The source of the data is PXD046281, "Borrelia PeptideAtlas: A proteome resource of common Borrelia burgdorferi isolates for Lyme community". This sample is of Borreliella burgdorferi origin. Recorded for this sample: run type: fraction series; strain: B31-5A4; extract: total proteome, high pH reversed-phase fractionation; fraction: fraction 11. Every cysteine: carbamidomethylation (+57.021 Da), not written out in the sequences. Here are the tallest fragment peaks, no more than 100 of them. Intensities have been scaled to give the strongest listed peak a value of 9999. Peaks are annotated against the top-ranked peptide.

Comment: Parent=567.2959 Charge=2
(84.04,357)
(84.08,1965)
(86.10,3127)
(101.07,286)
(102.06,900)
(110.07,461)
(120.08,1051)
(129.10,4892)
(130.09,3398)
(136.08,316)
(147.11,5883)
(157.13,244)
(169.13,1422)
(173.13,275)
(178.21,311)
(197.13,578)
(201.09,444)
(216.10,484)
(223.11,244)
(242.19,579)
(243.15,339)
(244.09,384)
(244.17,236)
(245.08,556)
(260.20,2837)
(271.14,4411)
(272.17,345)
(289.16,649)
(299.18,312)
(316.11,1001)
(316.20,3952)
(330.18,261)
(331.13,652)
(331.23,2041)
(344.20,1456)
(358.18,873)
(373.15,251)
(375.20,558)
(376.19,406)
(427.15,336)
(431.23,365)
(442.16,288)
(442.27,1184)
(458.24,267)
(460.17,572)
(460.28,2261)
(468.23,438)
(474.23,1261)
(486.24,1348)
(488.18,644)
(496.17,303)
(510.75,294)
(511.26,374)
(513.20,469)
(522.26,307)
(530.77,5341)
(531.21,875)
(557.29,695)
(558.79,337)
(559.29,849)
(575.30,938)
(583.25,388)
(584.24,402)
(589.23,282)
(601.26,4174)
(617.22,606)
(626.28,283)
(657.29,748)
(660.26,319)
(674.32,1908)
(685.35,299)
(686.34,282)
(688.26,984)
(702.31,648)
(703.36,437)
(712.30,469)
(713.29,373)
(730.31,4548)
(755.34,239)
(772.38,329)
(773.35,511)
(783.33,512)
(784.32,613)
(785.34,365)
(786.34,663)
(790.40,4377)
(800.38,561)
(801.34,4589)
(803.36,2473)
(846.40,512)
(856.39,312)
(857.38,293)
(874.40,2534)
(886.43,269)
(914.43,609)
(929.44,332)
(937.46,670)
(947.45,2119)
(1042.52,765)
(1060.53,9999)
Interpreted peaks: 84.04: imm. E-H2O, 84.08: imm. K-NH3, 86.10: imm. L/I, 102.06: imm. E, 129.10: y1-H2O, 130.09: y1-NH3, 147.11: y1, 242.19: y2-H2O, 260.20: y2, 331.23: y3, 442.27: y4-H2O, 460.28: y4, 558.79: prec-NH3++, 657.29: b6-NH3, 674.32: b6, 785.34: b7-H2O, 786.34: b7-NH3, 803.36: b7, 846.40: a8, 856.39: b8-H2O, 857.38: b8-NH3, 874.40: b8
Proposed peptides:
- [Acetyl]-AKN[Deamidated]SMVEALK	firm
Modifications: acetylation on the N-terminus and deamidation on N3 | Precursor error: -2.3 ppm | Cleavages seen: 4 of 9 | Measured neutral mass: 1132.577 Da | Order taken from the database: A1-V6